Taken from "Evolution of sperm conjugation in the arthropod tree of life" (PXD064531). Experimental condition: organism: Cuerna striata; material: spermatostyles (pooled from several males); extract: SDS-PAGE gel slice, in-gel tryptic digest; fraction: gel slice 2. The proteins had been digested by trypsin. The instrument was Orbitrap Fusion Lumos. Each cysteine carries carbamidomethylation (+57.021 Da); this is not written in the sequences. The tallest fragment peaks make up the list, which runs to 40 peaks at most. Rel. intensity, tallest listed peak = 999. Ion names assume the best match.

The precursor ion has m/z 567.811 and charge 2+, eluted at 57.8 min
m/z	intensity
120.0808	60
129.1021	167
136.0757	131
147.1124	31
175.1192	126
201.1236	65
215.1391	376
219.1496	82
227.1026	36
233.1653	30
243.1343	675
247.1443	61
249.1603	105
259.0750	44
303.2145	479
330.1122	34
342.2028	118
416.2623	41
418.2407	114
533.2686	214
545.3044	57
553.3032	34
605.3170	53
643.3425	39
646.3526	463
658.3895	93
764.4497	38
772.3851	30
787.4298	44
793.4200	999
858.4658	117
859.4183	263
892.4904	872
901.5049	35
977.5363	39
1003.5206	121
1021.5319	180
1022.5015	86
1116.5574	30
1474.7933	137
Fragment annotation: y1 at 175.12; y2 at 303.21; y3 at 418.24; y4 at 533.27; y5 at 646.35; y6 at 793.42; y7 at 892.49; y8 at 1021.53; b2 at 243.13; b3 at 342.20; y8-H2O at 1003.52; a2 at 215.14; internal VF-CO at 219.15; internal VF at 247.14; Imm-F at 120.08
Likeliest peptide: LEVFIDDKR
Estimated confidence: 99%
PTMs: none | Formula: C51H83N13O16 | Calculated mass: 1133.6081 Da | Share of listed intensity explained: 74% | Backbone bonds with an ion: 8 of 8 | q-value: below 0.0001 | Neutral mass: 1133.607 Da